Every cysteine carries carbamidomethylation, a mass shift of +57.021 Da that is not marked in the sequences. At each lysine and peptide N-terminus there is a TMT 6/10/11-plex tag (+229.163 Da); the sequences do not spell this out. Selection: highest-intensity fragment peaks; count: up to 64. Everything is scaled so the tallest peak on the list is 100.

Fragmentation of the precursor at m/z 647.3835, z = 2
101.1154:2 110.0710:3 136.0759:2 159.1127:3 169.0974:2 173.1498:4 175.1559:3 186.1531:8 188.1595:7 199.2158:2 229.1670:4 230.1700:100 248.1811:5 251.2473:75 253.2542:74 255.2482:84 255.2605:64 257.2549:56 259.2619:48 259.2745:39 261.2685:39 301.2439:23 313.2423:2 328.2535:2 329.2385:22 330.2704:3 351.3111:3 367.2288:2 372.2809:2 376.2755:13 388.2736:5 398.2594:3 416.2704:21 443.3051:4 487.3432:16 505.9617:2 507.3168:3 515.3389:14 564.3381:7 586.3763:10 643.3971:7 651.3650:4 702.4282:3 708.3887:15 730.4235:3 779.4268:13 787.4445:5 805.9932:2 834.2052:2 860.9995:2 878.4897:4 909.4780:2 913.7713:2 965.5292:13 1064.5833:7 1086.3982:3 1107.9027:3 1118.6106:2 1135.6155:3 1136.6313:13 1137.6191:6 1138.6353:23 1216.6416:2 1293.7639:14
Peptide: VSVAGSGMK [0.99]
Calculated mass: 1292.7528 Da
Protein: protein-tyrosine-phosphatase (MGAL_10B090656, A0A8B6GLC4)
Taxon: Mytilus galloprovincialis
Residues the ladder does not order: none
Ions assigned:
* 230.1700 = cleaved tag
* 301.2439 = a1
* 329.2385 = b1
* 376.2755 = y1
* 388.2736 = a2
* 398.2594 = b2-H2O
* 416.2704 = b2
* 487.3432 = a3
* 507.3168 = y2
* 515.3389 = b3
* 564.3381 = y3
* 586.3763 = b4
* 643.3971 = b5
* 651.3650 = y4
* 708.3887 = y5
* 730.4235 = b6
* 779.4268 = y6
* 787.4445 = b7
* 878.4897 = y7
* 965.5292 = y8
* 1293.7639 = prec

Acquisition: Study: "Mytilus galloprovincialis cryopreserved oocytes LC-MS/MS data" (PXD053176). The sample was prepared from Mytilus galloprovincialis. Recorded for this sample: material: oocytes; multiplexed conditions: seawater control, DMSO 1.5 M, ethylene glycol 1.5 M, each cryoprotectant with flash freezing or monitored slow freezing; fraction: 6. Protease: trypsin. Analysis was carried out on LTQ Orbitrap Elite.